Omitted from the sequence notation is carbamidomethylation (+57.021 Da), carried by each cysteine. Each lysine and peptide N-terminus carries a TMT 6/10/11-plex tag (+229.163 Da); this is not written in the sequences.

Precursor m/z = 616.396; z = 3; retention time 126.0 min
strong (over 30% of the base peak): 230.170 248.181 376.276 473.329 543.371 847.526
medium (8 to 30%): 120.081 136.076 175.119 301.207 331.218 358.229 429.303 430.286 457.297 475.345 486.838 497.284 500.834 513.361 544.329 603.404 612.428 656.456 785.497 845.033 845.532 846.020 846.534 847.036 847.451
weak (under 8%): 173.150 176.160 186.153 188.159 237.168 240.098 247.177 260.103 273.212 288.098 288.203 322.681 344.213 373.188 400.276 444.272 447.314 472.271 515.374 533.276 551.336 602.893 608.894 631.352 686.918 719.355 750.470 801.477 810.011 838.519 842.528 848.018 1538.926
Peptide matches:
1. AGVSVKPFQVK (99%)
Modifications: only the fixed ones | Chemical formula: C78[13C]12H150N17[15N]3O20 | Calculated mass: 1846.1649 Da | Matched intensity: 38% | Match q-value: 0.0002 | Source protein: DNA topoisomerase 2-beta (TOP2B, Q02880) | Position in protein: 368-378 | Taxon: Homo sapiens
What each peak is: [(230.170, "intact tag"), (847.526, "y5"), (376.276, "y1"), (475.345, "y2"), (500.834, "b6^2"), (358.229, "b2"), (457.297, "b3"), (429.303, "a3"), (603.404, "y3"), (301.207, "b1"), (544.329, "b4"), (120.081, "imm(F)"), (273.212, "a1"), (686.918, "b9^2"), (602.893, "y6^2"), (750.470, "y4"), (373.188, "int. PFQ")]

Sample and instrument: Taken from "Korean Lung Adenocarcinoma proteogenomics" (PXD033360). Species: Homo sapiens. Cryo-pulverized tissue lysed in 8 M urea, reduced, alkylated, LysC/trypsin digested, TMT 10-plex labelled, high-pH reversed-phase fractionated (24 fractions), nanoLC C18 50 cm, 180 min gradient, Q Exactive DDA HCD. Sample conditions: material: lung tissue; clinical group: never-smoker lung adenocarcinoma without EGFR or ALK alteration; extract: tryptic peptides, high-pH reversed-phase fraction, global proteome; fraction: 4. Digestion protease: trypsin. Fragment spectra were generated by HCD and measured on Q Exactive.